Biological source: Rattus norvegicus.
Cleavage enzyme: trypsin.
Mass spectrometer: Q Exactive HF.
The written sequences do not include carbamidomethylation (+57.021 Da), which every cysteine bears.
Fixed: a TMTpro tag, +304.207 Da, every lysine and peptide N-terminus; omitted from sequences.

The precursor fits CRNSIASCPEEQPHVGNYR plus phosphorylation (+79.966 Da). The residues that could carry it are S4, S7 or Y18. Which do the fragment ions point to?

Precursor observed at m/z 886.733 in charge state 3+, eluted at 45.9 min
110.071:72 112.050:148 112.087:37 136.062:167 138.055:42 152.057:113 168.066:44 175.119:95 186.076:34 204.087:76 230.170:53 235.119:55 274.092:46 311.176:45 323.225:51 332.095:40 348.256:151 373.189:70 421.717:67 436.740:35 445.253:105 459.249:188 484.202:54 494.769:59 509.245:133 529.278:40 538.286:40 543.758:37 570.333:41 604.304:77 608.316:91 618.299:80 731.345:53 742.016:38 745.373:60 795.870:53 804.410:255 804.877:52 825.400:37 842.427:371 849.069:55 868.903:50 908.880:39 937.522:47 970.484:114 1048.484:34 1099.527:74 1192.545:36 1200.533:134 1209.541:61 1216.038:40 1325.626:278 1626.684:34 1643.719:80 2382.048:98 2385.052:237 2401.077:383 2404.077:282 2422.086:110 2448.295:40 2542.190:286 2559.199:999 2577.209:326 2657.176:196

A modification at S4 accounts for b(6)++ at 543.758 and y(14) at 1643.719, whereas one at S7 does not. Modification at S4 explains y(4) at 509.245, y(7) at 842.427 and y(11) at 1325.626; modification at Y18 does not. Modification site S4, peptide CRNS[Phospho]IASCPEEQPHVGNYR.

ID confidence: 0.99
Fragment assignments: {"y(7)": 842.427, "y(11)": 1325.626, "b(4)-H3PO4": 804.410, "b(5)-H3PO4++": 459.249, "y(4)": 509.245, "y(8)": 970.484, "y(1)": 175.119, "y(5)": 608.316, "b(8)-H3PO4++": 618.299, "y(14)": 1643.719, "y(9)": 1099.527, "immonium H": 110.071, "y(6)++": 373.189, "y(7)++": 421.717, "y(6)": 745.373, "b(6)-H3PO4++": 494.769, "internal-PEEQ": 484.202, "b(10)-H3PO4++": 731.345, "b(11)-H3PO4++": 795.870, "b(2)++": 311.176, "b(7)-H3PO4++": 538.286, "b(12)++": 908.880, "b(6)++": 543.758, "immonium R-NH3": 112.087, "y(7)-NH3": 825.400, "y(18)-H3PO4++": 1048.484, "y(14)-NH3": 1626.684}